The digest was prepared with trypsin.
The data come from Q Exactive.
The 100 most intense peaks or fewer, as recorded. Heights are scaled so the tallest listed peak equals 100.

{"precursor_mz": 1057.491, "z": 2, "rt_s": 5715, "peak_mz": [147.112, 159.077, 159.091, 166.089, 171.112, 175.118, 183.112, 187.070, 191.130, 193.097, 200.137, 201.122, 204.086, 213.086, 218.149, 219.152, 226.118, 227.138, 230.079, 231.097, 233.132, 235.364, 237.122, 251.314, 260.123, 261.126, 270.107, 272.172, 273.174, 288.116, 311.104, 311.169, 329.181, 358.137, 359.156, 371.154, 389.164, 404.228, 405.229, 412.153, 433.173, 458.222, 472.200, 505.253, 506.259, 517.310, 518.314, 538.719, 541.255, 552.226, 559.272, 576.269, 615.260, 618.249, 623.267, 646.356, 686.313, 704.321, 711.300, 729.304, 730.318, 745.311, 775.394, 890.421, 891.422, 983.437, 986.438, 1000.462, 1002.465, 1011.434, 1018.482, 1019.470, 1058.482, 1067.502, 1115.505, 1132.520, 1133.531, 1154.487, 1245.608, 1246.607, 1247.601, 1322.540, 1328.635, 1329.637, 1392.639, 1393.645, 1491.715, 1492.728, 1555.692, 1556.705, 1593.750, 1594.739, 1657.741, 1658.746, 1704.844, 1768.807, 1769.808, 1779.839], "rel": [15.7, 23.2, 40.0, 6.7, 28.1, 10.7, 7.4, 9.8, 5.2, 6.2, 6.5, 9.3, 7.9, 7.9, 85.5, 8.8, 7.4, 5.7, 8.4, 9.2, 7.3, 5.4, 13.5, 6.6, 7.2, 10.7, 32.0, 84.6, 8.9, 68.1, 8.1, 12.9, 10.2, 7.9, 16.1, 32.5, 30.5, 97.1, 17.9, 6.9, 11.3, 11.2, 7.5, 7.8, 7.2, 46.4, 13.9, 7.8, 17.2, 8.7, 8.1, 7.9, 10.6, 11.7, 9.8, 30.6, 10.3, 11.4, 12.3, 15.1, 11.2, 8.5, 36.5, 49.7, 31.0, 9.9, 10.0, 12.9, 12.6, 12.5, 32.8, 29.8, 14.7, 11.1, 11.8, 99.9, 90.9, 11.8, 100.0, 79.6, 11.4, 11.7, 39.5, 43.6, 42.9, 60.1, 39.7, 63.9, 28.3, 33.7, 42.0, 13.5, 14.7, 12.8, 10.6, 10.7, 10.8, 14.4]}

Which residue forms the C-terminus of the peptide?
The residue is lysine (K).

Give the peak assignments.
147.112 y1; 218.149 y2; 404.228 y3; 517.310 y4; 646.356 y5; 775.394 y6; 890.421 y7; 1018.482 y8; 1132.520 y9; 1245.608 y10; 1392.639 y11; 1555.692 y12; 171.112 b2; 329.181 b4; 458.222 b5; 559.272 b6; 200.137 y2-H2O; 201.122 y2-NH3; 1000.462 y8-H2O; 1328.635 y11-CH4SO; 311.169 b4-H2O; 541.255 b6-H2O; 704.321 b7-H2O; 1322.540 b12-NH3; 159.077 internal-TG; 187.070 internal-GE; 213.086 internal-ET-H2O; 231.097 internal-ET; 233.132 internal-M[Oxidation]L-CO; 261.126 internal-M[Oxidation]L; 270.107 internal-TGE-H2O; 288.116 internal-TGE; 311.104 internal-YM[Oxidation]; 358.137 internal-NQD; 389.164 internal-TGET; 412.153 internal-TYM[Oxidation]; 159.091 imm W; 219.152 y2 13C; 405.229 y3 13C; 518.314 y4 13C; 891.422 y7 13C; 1133.531 y9 13C; 1246.607 y10 13C; 1247.601 y10 13C2; 1329.637 y11-CH4SO 13C; 1393.645 y11 13C; 1556.705 y12 13C

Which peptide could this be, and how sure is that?
AVTGETYM[Oxidation]LNQDEELWAK - very high, 99%

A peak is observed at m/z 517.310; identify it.
Ion: y4. m/z: 517.310. Corresponds to the last 4 residues (LWAK), charge 1+.

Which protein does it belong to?
Major vault protein (MEDL_1285, A0A8S3PSE1), residues 430 to 447; number of other genes with the same peptide: 1.

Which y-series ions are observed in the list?
y1, y2, y3, y4, y5, y6, y7, y8, y9, y10, y11 and y12.

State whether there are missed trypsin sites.
No missed sites.